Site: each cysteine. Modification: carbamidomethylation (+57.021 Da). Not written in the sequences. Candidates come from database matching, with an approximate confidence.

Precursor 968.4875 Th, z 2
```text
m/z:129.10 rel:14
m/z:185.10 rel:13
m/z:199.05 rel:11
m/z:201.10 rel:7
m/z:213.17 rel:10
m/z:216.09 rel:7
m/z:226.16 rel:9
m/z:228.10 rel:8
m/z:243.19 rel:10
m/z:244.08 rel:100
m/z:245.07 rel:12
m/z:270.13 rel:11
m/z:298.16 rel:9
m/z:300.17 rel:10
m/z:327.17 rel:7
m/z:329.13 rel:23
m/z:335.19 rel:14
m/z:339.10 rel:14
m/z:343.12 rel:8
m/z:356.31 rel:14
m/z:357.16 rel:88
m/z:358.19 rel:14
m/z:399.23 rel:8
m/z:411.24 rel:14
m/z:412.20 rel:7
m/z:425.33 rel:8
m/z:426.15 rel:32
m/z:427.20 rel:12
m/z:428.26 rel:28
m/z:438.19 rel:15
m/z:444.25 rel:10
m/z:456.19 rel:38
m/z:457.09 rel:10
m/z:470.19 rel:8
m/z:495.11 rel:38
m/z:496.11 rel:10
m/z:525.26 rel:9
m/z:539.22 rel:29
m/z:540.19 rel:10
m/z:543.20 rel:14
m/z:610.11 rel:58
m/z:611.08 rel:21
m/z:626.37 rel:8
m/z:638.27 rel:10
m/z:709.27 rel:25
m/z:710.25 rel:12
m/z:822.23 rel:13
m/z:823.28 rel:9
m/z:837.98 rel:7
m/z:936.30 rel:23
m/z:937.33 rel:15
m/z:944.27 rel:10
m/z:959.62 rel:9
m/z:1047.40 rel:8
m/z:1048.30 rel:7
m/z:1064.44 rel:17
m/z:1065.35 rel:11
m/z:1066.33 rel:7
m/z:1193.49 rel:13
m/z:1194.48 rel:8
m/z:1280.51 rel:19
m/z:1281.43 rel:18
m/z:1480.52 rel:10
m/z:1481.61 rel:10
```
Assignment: SGVLVSLSEQNLVDCSTK - almost certain, 99%
Mods: only the fixed ones
Theoretical neutral mass: 1934.9619 Da
Precursor mass error: -0.8 ppm
Cleavages seen: 13 of 17
Peak identities:
- y1-H2O+, 129.10
- a3+, 216.09
- b3-H2O+, 226.16
- b3+, 244.08
- a4+, 329.13
- y3+, 335.19
- b4-H2O+, 339.10
- b4+, 357.16
- b4+ isotope, 358.19
- a5+, 428.26
- b5-H2O+, 438.19
- b5+, 456.19
- b5+ isotope, 457.09
- y4+, 495.11
- y4+ isotope, 496.11
- b6-H2O+, 525.26
- b6+, 543.20
- y5+, 610.11
- y5+ isotope, 611.08
- b7-H2O+, 638.27
- y6+, 709.27
- y6+ isotope, 710.25
- y7+, 822.23
- y15-H2O++, 837.98
- y8+, 936.30
- y8+ isotope, 937.33
- prec-H2O++, 959.62
- y9-NH3+, 1047.40
- y9+, 1064.44
- y9+ isotope, 1065.35
- y10+, 1193.49
- y10+ isotope, 1194.48
- y11+, 1280.51
- y11+ isotope, 1281.43
- y13+, 1480.52
- y13+ isotope, 1481.61

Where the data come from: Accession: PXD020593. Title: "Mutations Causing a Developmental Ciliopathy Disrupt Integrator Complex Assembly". The study covers Drosophila melanogaster and Homo sapiens. The peptides result from digestion with trypsin. Run on Orbitrap Fusion. Low-resolution MS/MS; allow 0.5 m/z on fragment masses.